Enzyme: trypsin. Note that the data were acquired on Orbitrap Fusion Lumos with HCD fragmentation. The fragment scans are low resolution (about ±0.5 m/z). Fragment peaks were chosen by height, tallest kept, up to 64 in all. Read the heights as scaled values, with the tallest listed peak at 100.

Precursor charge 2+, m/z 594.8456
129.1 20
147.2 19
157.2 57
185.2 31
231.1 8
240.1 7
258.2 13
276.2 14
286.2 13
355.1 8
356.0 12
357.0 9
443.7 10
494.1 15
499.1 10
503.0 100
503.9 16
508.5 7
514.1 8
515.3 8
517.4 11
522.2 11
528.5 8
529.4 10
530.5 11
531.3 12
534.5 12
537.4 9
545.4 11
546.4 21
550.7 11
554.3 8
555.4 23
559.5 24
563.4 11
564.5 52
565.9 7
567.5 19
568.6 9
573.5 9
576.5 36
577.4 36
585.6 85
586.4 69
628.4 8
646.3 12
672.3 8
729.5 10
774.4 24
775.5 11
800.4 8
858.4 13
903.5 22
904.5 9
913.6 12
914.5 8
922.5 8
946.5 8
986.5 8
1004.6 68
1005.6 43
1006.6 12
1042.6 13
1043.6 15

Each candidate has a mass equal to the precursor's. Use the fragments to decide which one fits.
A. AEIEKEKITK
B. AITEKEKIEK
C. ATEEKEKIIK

Candidate B, AITEKEKIEK. Totals of matched b and y ions: 5 for A, 16 for B and 5 for C.

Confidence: 0.99
Interpreted peaks:
129.1: y1-18
147.2: y1
157.2: a2
185.2: b2
258.2: a3 or y2-18
276.2: y2
286.2: b3
503.0: y8^2
517.4: y4
559.5: y9^2
585.6: p-18^2
628.4: y5-18
646.3: y5
672.3: b6
774.4: y6
775.5: y6 13C
800.4: b7
903.5: y7
904.5: y7 13C
913.6: b8
914.5: b8 13C
986.5: y8-18
1004.6: y8
1005.6: y8 13C
1042.6: b9